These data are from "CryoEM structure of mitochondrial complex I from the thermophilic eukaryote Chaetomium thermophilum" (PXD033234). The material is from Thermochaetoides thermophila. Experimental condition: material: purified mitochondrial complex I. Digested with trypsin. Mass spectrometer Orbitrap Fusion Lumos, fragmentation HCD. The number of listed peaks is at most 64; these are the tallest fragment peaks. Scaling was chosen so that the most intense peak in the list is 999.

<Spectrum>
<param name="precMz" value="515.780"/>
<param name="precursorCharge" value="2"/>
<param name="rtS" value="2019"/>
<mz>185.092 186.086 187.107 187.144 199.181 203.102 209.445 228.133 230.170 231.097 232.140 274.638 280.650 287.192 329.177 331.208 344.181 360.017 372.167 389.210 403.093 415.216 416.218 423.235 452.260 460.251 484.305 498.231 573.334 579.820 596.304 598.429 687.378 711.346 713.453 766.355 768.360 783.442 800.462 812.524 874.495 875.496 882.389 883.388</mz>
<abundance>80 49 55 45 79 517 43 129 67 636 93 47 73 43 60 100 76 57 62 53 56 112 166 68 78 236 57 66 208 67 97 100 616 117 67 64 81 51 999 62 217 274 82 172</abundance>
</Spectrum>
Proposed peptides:
1. TELNLEVGR: near certain
Mods: none
Backbone bonds with an ion: 6 of 8
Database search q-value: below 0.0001
From protein: Uncharacterized protein (CTHT_0034160, G0S647)
Protein's organism: Chaetomium thermophilum
Precursor neutral mass: 1029.545 Da
Residues whose order the peaks leave open: T1-E2, G8-R9
Interpreted peaks: 203.102 a(2); 228.133 int LN; 231.097 b(2); 232.140 y(2); 331.208 y(3); 344.181 b(3); 460.251 y(4); 573.334 y(5); 687.378 y(6); 783.442 y(7)-NH3; 800.462 y(7)